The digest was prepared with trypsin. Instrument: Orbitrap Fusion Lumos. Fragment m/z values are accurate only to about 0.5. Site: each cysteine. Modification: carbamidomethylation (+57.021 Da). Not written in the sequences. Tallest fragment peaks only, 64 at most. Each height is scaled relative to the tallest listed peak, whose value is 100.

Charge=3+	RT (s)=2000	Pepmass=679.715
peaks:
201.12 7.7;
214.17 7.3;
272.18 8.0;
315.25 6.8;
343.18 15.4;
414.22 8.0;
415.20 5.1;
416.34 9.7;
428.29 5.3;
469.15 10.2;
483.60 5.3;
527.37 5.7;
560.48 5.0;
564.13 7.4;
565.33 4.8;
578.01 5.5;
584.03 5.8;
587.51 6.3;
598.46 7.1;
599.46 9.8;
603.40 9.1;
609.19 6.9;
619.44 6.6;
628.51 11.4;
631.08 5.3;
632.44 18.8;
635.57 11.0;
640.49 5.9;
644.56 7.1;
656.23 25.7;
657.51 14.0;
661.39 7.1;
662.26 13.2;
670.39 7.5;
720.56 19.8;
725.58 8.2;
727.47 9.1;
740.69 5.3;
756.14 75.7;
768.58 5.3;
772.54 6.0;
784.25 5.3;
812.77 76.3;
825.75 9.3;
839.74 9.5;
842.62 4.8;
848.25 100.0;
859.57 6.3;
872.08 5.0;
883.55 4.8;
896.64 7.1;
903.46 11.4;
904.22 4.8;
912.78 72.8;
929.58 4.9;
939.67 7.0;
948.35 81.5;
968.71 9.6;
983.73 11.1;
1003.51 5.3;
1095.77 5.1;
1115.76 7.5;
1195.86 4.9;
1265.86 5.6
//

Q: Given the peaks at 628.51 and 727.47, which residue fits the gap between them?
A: The residue mass of valine (V) is 99.07, which matches the gap of 98.96.

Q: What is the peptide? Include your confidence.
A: AAAEALAELARKDVPDAVVK
Posterior probability: 0.99

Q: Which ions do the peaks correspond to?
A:
mz,ion
416.34,y4
628.51,y6 +PD
727.47,y7 +V
842.62,y8 +D
599.46,y11^2 +ARK
720.56,y13^2 +EL
756.14,y14^2 +A
812.77,y15^2 +L
848.25,y16^2 +A
912.78,y17^2 +E
948.35,y18^2 +A
632.44,y18^3
983.73,y19^2 +A
214.17,b3 +AAA
343.18,b4 +E
414.22,b5 +A
527.37,b6 +L
1195.86,b12
896.64,b18^2
903.46,y17-18^2

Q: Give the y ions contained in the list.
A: y4, y6, y7, y8, y11, y13, y14, y15, y16, y17, y18 and y19.